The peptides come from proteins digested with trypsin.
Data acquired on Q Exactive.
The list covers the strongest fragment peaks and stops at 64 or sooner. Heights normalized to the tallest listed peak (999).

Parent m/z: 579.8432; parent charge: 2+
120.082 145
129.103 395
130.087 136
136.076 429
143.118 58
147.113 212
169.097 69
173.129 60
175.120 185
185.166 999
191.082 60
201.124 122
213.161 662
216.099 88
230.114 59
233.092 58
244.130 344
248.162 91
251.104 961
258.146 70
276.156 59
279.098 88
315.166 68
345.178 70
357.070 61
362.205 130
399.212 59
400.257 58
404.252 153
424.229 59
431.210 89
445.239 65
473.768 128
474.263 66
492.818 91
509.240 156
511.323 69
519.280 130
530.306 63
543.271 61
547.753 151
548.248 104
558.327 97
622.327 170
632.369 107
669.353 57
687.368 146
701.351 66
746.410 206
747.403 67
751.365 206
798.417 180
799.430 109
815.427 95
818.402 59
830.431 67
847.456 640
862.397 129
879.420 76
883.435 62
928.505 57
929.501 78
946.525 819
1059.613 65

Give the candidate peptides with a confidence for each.
VIVTNIDKEK
Confidence in the match: near certain

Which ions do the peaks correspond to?
185.166 is a2, 946.525 is y8, 213.161 is b2, 847.456 is y7, 129.103 is y1-H2O, 244.130 is internal DK, 147.113 is y1, 746.410 is y6, 404.252 is y3, 130.087 is y1-NH3, 519.280 is y4, 473.768 is y8++, 201.124 is internal VT, 632.369 is y5, 216.099 is internal TN, 929.501 is y8-NH3, 258.146 is y2-H2O, 315.166 is internal VTN, 830.431 is y7-NH3, 1059.613 is y9, 530.306 is y9++, 173.129 is internal VT-CO, 424.229 is y7++, 276.156 is y2, 928.505 is y8-H2O